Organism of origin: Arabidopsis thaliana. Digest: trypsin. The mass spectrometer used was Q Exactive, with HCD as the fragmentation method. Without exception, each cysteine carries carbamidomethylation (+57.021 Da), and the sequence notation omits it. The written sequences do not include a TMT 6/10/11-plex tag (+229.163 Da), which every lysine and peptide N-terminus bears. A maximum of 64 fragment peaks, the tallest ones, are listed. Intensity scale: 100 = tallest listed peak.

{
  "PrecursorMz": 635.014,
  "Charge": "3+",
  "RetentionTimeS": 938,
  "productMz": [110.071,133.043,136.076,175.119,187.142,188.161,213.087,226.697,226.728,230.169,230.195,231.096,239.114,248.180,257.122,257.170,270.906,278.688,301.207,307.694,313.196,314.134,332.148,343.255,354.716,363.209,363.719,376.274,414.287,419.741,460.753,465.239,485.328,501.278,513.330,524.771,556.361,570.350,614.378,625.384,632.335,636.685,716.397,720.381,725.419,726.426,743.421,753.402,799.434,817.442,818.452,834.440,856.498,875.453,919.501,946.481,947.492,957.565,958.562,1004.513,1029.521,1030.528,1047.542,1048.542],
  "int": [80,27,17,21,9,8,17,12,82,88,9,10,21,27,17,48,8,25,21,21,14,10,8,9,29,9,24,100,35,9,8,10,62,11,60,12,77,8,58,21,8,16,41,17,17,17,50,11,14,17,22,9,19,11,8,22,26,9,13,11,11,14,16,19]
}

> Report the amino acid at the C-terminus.
K, that is, lysine.

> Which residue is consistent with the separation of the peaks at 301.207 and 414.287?
Subtraction gives 113.080, which matches the residue mass of leucine or isoleucine (L/I) (113.084).

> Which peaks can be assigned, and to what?
376.274 y1 +K
513.330 y2 +H
257.170 y2++
614.378 y3 +T
307.694 y3++
743.421 y4 +E
856.498 y5 +I
957.565 y6 +T
301.207 b1 +A
414.287 b2 +I
485.328 b3 +A
556.361 b4 +A
716.397 b5 +C
817.442 b6 +T
946.481 b7 +E
1047.542 b8 +T
725.419 y4-H2O
363.209 y4-H2O++
419.741 y5-H2O++
799.434 b6-H2O
1029.521 b8-H2O
213.087 int(TE-H2O)
231.096 int(TE)
239.114 int(TH)
314.134 int(TET-H2O)
332.148 int(TET)
110.071 imm H
133.043 imm C(cam)
230.169 tag ion
1030.528 b8-H2O 13C
1048.542 b8 13C

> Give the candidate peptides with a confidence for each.
1. AIAACTETIETHK (very strong, 99%)

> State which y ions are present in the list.
y1, y2, y3, y4, y5 and y6.

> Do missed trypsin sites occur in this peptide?
None.